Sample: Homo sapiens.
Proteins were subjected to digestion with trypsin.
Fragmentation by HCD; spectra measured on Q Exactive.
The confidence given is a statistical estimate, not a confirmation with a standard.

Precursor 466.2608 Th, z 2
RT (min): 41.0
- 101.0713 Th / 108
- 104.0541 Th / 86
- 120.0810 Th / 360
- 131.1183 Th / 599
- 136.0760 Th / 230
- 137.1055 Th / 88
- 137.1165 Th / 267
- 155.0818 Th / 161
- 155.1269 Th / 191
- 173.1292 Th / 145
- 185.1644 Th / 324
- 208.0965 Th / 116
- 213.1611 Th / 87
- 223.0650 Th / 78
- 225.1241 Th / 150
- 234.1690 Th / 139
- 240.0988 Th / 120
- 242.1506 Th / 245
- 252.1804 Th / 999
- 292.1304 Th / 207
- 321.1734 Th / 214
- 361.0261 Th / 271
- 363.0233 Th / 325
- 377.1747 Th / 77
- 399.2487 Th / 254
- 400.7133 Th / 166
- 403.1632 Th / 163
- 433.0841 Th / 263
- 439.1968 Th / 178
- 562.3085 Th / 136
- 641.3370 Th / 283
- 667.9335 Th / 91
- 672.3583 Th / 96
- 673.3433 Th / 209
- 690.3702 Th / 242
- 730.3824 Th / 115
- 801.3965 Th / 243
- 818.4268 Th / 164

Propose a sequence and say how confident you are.
#1 LQQYFPK(+8): very high, 99%

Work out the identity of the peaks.
155.1269  y1
252.1804  y2
399.2487  y3
562.3085  y4
690.3702  y5
818.4268  y6
242.1506  b2
137.1165  y1-H2O
234.1690  y2-H2O
673.3433  y5-NH3
801.3965  y6-NH3
225.1241  b2-NH3
292.1304  internal QY
439.1968  internal QYF
101.0713  immonium Q
120.0810  immonium F
136.0760  immonium Y

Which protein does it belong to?
Ubiquitin carboxyl-terminal hydrolase 48 (USP48, Q86UV5), residues 675 to 681.

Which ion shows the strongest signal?
The peak at m/z 252.1804 is assigned to y2, which represents the last 2 residues (PK), charge 1+.

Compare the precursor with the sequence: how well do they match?
Using the theoretical m/z of 466.2600, one obtains an error of +1.7 ppm.

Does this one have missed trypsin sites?
It has none.